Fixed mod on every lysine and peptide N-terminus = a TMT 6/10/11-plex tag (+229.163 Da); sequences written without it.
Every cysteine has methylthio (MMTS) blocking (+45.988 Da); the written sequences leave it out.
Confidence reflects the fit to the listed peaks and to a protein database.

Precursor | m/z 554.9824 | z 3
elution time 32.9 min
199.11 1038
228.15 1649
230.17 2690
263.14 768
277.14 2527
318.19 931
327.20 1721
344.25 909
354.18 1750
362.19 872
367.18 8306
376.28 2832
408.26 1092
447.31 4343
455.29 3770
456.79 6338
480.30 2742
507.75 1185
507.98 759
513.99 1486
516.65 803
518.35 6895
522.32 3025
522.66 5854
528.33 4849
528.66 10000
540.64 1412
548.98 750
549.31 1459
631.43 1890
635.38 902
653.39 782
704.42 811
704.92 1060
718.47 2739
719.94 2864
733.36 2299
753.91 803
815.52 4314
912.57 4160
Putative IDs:
- RS(ph)PTPPSIAAK, probability 99%
PTMs: phosphorylation on S2 | Formula: C65[13C]8H126N17[15N]2O22P | Share of listed intensity explained: 62% | Backbone bonds with an ion: 8 of 10 | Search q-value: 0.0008 | Protein match: Titin (Ttn, A2ASS6) | Location: 263-273 | Organism: Mus musculus | Specificity: one end was not made by the enzyme | Residues whose order the peaks leave open: R1-S2, P3-T4
Assigned peaks: 367.18 (b4-H2O 2+), 518.35 (y3), 456.79 (y7 2+), 447.31 (y2), 815.52 (y6), 912.57 (y7), 455.29 (b2-H3PO4), 522.32 (prec-H3PO4 3+), 376.28 (y1), 718.47 (y5), 230.17 (intact tag), 277.14 (b2 2+), 733.36 (b4-H2O), 631.43 (y4), 327.20 (b4-H3PO4 2+), 228.15 (b2-H3PO4 2+), 549.31 (prec-H2O 3+ iso1), 507.75 (b7-H2O 2+), 408.26 (y6 2+), 199.11 (internal PT), 653.39 (b4-H3PO4), 548.98 (prec-H2O 3+)

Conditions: The origin of the sample is Mus musculus. Sample conditions: strain: C57BL/6J; material: quadriceps muscle; extract: TiO2 phosphopeptide enrichment (acetyl-lysine flow-through); sex: female; mixed groups: young, aged, aged + Corylin, pooled reference. The enzyme used for digestion was trypsin. Instrument | Orbitrap Fusion Lumos.